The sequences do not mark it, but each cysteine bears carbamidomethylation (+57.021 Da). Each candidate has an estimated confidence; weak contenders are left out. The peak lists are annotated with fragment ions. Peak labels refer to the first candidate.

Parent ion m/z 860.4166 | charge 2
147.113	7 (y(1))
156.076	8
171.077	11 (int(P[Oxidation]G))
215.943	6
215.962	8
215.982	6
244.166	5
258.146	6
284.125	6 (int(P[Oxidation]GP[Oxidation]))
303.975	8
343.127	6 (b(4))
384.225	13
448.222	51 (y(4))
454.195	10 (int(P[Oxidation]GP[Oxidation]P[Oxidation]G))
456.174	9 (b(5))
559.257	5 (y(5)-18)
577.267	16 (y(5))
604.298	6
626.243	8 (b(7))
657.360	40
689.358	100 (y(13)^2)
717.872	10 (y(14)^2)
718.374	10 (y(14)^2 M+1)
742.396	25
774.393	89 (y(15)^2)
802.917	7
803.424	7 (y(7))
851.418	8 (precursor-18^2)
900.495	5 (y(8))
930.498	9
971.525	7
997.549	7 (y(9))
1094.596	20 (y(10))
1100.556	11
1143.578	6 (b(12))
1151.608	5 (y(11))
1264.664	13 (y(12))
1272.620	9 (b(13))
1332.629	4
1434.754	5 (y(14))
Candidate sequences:
- GDP[Oxidation]GP[Oxidation]P[Oxidation]GPPPLIEP[Oxidation]GMK - 0.75
- GDP[Oxidation]GP[Oxidation]P[Oxidation]GPPPLIEPGM[Oxidation]K - 0.15
Organism: Bos taurus

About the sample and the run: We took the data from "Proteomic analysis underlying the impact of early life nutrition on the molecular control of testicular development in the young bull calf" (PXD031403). The sample was taken from Bos taurus. Experimental condition: material: testes parenchyma. The proteins were cleaved with trypsin. Peptides were fragmented with HCD and the spectra were recorded on Q Exactive.